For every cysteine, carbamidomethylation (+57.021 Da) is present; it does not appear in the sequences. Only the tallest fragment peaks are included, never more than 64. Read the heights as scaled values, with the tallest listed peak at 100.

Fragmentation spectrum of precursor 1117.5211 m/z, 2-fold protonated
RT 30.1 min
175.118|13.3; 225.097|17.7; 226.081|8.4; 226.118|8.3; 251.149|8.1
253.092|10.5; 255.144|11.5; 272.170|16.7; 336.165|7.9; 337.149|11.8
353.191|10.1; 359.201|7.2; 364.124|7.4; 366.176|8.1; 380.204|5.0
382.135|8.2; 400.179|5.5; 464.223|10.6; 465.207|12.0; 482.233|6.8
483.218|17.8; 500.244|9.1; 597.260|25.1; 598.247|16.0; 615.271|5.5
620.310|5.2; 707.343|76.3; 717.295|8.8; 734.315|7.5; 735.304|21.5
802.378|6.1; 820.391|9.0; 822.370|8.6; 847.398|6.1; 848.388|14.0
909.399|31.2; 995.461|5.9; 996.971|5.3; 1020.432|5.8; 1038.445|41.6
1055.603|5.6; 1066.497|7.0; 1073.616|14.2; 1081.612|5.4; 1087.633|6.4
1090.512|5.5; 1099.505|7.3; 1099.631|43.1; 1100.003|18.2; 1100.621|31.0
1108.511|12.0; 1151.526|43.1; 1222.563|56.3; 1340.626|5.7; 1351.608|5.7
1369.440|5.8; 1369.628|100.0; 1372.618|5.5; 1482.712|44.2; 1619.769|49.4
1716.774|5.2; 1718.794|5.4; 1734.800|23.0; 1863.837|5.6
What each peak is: y1 +R at 175.118 | y2 +P at 272.170 | y3 +S at 359.201 | y6 +GGF at 620.310 | y7 +S at 707.343 | y8 +D at 822.370 | y9 +S at 909.399 | y10 +E at 1038.445 | y11 +L at 1151.526 | y12 +A at 1222.563 | y13 +F at 1369.628 | y14 +I at 1482.712 | y15 +H at 1619.769 | y16 +N[+0.9840] at 1734.800 | y17 +E at 1863.837 | b4 at 500.244 | b5 +N[+0.9840] at 615.271 | y2-17 at 255.144 | y10-18 at 1020.432 | y13-18 at 1351.608 | y16-18 at 1716.774 | b2-18 at 225.097 | b2-17 at 226.081 | b3-18 at 353.191 | b4-18 at 482.233 | b4-17 at 483.218 | b5-18 at 597.260 | b5-17 at 598.247 | b6-18 at 734.315 | b6-17 at 735.304 | b7-18 at 847.398 | b7-17 at 848.388 | b8-17 at 995.461 | b9-17 at 1066.497 | p-18^2 at 1108.511 | internal-HI at 251.149 | internal-N[+0.9840]H at 253.092 | internal-EN[+0.9840]H-18 at 364.124 | internal-N[+0.9840]HI at 366.176 | internal-EN[+0.9840]H at 382.135
Match: QNKEN[+0.9840]HIFALESDSGGFSPR
Est. probability: 99%
Modifications: deamidation on N5 | Error: -5.5 ppm | Species: Flavobacterium johnsoniae | Residues the ladder does not order: Q1-K3, G15-F17

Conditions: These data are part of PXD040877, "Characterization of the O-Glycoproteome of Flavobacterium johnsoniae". Source species: Flavobacterium johnsoniae UW101. Sample conditions: strain: UW101; material: soluble fraction; extract: SDS-PAGE gel bands, trypsin digest. Cleavage enzyme: trypsin. The instrument was Orbitrap Fusion Lumos.